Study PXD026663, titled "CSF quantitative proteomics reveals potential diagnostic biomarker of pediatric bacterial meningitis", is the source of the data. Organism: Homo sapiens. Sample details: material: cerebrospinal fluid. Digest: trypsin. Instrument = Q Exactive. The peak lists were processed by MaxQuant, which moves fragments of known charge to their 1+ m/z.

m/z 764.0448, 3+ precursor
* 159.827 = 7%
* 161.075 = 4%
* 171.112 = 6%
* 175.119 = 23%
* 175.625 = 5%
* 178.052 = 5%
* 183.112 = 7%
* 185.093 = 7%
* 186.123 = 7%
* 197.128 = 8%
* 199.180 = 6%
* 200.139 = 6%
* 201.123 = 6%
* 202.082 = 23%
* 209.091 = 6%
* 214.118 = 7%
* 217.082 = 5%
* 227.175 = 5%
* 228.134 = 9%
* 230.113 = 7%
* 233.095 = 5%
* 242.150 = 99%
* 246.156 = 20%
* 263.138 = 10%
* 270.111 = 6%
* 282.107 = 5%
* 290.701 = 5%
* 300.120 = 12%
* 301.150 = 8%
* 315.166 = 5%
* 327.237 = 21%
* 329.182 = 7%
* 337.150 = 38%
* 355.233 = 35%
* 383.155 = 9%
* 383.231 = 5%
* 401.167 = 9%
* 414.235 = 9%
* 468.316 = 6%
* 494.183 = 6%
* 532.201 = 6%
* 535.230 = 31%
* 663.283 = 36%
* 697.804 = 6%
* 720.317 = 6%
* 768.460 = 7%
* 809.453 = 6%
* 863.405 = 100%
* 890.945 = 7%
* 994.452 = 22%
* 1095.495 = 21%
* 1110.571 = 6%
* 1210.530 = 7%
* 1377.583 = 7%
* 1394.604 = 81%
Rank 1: GALILSNVQPSDTMVTQC[Carbamidomethyl]EAR
Match confidence: 99%
Mods: carbamidomethylation on C18; Calculated mass: 2289.1093 Da; Precursor mass error: +1.4 ppm; Matched intensity: 82%; Bonds covered: 13 of 20; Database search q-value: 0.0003; Protein's organism: Homo sapiens
Annotation: {"y(7)": 863.405, "b(3)": 242.150, "y(12)": 1394.604, "y(5)": 663.283, "b(4)": 355.233, "y(4)": 535.230, "y(1)": 175.119, "internal SN": 202.082, "y(8)": 994.452, "a(4)": 327.237, "y(9)": 1095.495, "y(2)": 246.156, "internal PSD": 300.120, "internal PSDT": 401.167, "internal VQ": 228.134, "internal LSNV": 414.235, "internal SNV": 301.150, "internal NV-CO": 186.123, "internal TQ": 230.113, "internal NV": 214.118, "y(10)": 1210.530, "y(12)-NH3": 1377.583, "internal LS-H2O": 183.112, "b(8)": 768.460, "internal PS": 185.093, "internal VTQ": 329.182, "internal VQ-CO": 200.139, "internal LI-CO": 199.180, "b(5)": 468.316, "y(12)(2+)": 697.804, "internal LS": 201.123, "internal DT": 217.082, "internal LI": 227.175, "internal LSN": 315.166, "internal TM": 233.095, "internal PSD-H2O": 282.107}